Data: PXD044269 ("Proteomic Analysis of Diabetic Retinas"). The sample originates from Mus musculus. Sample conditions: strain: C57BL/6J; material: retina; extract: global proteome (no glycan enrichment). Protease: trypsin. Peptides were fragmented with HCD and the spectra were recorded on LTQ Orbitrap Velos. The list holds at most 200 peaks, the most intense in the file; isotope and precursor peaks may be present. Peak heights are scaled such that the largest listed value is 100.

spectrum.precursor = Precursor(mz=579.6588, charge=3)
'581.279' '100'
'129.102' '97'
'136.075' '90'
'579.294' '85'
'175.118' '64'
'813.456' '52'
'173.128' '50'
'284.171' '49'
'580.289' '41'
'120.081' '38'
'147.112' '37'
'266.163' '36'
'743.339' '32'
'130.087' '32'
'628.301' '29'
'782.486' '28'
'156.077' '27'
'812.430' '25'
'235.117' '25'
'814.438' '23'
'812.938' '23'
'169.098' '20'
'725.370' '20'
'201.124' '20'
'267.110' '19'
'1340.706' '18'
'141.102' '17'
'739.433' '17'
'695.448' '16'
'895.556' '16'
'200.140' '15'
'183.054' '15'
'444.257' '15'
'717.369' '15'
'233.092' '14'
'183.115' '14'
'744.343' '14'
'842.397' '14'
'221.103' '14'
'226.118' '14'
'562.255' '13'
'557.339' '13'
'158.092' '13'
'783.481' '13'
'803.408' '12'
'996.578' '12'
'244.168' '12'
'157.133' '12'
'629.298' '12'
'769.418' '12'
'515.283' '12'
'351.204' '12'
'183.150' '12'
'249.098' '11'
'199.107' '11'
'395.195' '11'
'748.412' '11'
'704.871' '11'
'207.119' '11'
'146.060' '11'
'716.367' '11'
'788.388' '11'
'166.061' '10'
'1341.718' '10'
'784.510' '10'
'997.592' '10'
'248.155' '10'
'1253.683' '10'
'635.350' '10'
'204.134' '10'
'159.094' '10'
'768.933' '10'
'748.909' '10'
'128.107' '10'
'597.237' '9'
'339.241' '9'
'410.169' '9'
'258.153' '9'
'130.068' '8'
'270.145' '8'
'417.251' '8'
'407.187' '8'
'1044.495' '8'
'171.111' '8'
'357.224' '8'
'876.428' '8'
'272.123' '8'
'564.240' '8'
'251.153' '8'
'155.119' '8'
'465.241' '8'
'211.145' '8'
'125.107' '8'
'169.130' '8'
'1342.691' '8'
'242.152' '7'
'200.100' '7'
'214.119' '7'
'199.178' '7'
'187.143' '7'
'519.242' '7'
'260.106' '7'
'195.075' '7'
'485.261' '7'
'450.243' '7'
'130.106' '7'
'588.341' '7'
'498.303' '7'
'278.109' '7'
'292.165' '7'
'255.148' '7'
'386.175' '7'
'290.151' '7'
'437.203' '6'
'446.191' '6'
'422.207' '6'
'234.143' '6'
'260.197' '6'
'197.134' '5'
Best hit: LSSLRPIKVDSQEHK (99%)
Chemical formula: C75H129N23O24 | Precursor mass error: -2.0 ppm | Share of listed intensity explained: 27% | Bond coverage: 8 of 14 | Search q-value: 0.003 | Protein match: Beta-crystallin B2 (Crybb2, P62696) | Species: Mus musculus | Stretches of unproven order: S3-R5, P6-K8, S11-E13
Identified fragments: y1-18 129.102 | y1-17 130.087 | y1-18 isotope 130.106 | y1 147.112 | a2 173.128 | b2-18 183.115 | b2 201.124 | b3-18 270.145 | y2 284.171 | internal PIK 339.241 | internal SLR 357.224 | y3-18 395.195 | internal SSLR 444.257 | b5 557.339 | y5 628.301 | y6 743.339 | y6 isotope 744.343 | y13^2+ 768.933 | y14^2+ 812.430 | y14^2+ isotope 812.938 | y7 842.397 | b8 895.556